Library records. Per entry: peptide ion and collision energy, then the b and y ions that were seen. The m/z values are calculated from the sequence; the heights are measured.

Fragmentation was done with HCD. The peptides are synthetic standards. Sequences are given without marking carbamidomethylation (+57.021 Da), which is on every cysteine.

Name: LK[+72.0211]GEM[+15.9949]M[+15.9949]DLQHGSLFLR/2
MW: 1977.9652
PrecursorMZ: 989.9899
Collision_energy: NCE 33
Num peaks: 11
175.119 598 y(1)
288.203 246 y(2)
314.207 390 b(2)
371.229 183 b(3)
435.271 281 y(3)
635.388 264 y(5)
692.409 817 y(6)
829.468 999 y(7)
957.526 550 y(8)
1070.611 184 y(9)
1185.637 265 y(10)

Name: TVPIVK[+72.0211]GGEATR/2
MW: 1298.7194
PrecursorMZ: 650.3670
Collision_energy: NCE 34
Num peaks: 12
175.119 508 y(1)
201.123 259 b(2)
298.176 86 b(3)
411.260 107 b(4)
445.241 142 y(8)++
510.329 116 b(5)
550.309 689 y(10)++
590.289 810 y(6)
790.405 657 y(7)
889.474 999 y(8)
1002.558 436 y(9)
1099.611 617 y(10)

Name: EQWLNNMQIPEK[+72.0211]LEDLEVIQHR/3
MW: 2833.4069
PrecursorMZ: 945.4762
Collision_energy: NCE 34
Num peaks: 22
175.119 656 y(1)
258.108 631 b(2)
312.178 162 y(2)
440.236 386 y(3)
444.188 153 b(3)
553.320 314 y(4)
557.272 58 b(4)
652.389 321 y(5)
726.396 83 y(11)++
781.432 303 y(6)
785.358 99 b(6)
839.444 447 y(13)++
894.516 428 y(7)
895.986 59 y(14)++
1009.543 385 y(8)
1138.585 749 y(9)
1139.578 444 y(18)++
1251.669 477 y(10)
1451.785 205 y(11)
1580.828 79 y(12)
1677.881 999 y(13)
1790.965 66 y(14)

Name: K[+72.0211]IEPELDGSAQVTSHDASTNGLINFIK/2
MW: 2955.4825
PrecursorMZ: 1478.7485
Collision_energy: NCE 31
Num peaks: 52
147.113 120 y(1)
260.197 51 y(2)
314.207 410 b(2)
407.265 178 y(3)
443.250 543 b(3)
521.308 672 y(4)
540.303 32 b(4)
634.392 418 y(5)
669.345 118 b(5)
715.375 10 y(13)++
747.476 78 y(6)
764.380 7 b(14)++
782.429 255 b(6)
804.498 237 y(7)
809.415 25 y(15)++
858.949 19 y(16)++
897.456 392 b(7)
918.541 143 y(8)
954.478 74 b(8)
958.497 27 y(18)++
1002.013 25 y(19)++
1019.588 89 y(9)
1030.524 275 y(20)++
1041.510 89 b(9)
1077.003 6 b(20)++
1088.037 42 y(21)++
1106.620 131 y(10)
1112.547 119 b(10)
1144.579 165 y(22)++
1162.056 52 b(22)++
1177.658 265 y(11)
1209.101 20 y(23)++
1218.598 43 b(23)++
1240.606 254 b(11)
1257.627 999 y(24)++
1275.620 46 b(24)++
1322.148 223 y(25)++
1339.674 68 b(12)
1349.154 154 b(25)++
1378.691 39 y(26)++
1405.696 20 b(26)++
1429.743 163 y(13)
1440.722 33 b(13)
1516.775 154 y(14)
1527.754 25 b(14)
1617.823 303 y(15)
1664.813 34 b(15)
1716.891 90 y(16)
1844.950 110 y(17)
1850.877 74 b(17)
1915.987 47 y(18)
1937.909 24 b(18)

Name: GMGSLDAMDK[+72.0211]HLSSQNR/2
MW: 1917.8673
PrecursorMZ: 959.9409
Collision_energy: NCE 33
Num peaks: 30
175.119 290 y(1)
189.069 185 b(2)
246.091 90 b(3)
289.162 94 y(2)
333.123 116 b(4)
417.220 94 y(3)
446.207 42 b(5)
504.252 288 y(4)
521.275 111 y(8)++
591.284 999 y(5)
632.271 33 b(7)
644.309 88 y(10)++
679.828 163 y(11)++
704.369 697 y(6)
737.341 145 y(12)++
793.883 112 y(13)++
837.399 107 y(14)++
841.427 775 y(7)
865.910 134 y(15)++
878.338 49 b(9)
1041.544 677 y(8)
1156.571 634 y(9)
1215.513 157 b(11)
1287.611 435 y(10)
1328.597 130 b(12)
1358.648 490 y(11)
1415.629 48 b(13)
1473.675 488 y(12)
1586.759 107 y(13)
1730.813 66 y(15)

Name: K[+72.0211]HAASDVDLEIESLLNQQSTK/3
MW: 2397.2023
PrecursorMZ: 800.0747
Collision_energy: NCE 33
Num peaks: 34
147.113 122 y(1)
248.160 75 y(2)
335.193 228 y(3)
338.182 212 b(2)
341.661 14 b(6)++
391.196 37 b(7)++
409.219 112 b(3)
409.722 15 y(7)++
448.709 198 b(8)++
463.251 149 y(4)
480.257 97 b(4)
505.251 173 b(9)++
509.780 12 y(9)++
567.289 39 b(5)
569.772 229 b(10)++
591.310 134 y(5)
626.314 50 b(11)++
682.315 219 b(6)
690.836 27 b(12)++
705.353 587 y(6)
734.352 30 b(13)++
781.384 259 b(7)
818.437 601 y(7)
896.411 999 b(8)
931.521 169 y(8)
1009.495 377 b(9)
1018.553 419 y(9)
1138.537 976 b(10)
1147.595 347 y(10)
1251.622 94 b(11)
1260.679 106 y(11)
1380.664 35 b(12)
1389.722 32 y(12)
1467.696 24 b(13)

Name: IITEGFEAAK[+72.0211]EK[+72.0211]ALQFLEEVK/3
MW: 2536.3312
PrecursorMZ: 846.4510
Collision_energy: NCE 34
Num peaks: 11
147.113 999 y(1)
227.175 832 b(2)
246.181 533 y(2)
375.224 298 y(3)
504.266 410 y(4)
617.350 395 y(5)
764.419 731 y(6)
892.477 296 y(7)
1005.562 647 y(8)
1076.599 854 y(9)
1405.757 601 y(11)

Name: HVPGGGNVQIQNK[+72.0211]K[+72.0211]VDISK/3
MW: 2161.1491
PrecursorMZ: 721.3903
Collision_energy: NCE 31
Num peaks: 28
119.071 10 b(2)++
147.113 783 y(1)
234.145 541 y(2)
237.135 863 b(2)
310.151 64 b(7)++
347.229 249 y(3)
359.685 338 b(8)++
391.209 17 b(4)
423.714 117 b(9)++
448.230 118 b(5)
462.256 494 y(4)
481.282 48 y(7)++
505.252 134 b(6)
561.324 332 y(5)
619.295 999 b(7)
718.363 371 b(8)
761.440 301 y(6)
772.438 7 y(12)++
801.423 34 b(14)++
846.422 288 b(9)
959.506 153 b(10)
961.556 284 y(7)
1075.599 354 y(8)
1087.564 88 b(11)
1203.658 272 y(9)
1316.742 94 y(10)
1444.801 17 y(11)
1601.839 11 b(14)

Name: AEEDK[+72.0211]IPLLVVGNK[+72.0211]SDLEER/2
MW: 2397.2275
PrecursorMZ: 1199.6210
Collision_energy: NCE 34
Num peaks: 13
175.119 142 y(1)
201.087 69 b(2)
304.162 77 y(2)
445.157 89 b(4)
546.288 155 y(4)
645.273 178 b(5)
758.357 67 b(6)
1119.528 208 y(9)
1218.596 245 y(10)
1317.664 218 y(11)
1430.749 163 y(12)
1640.885 999 y(14)
1753.969 86 y(15)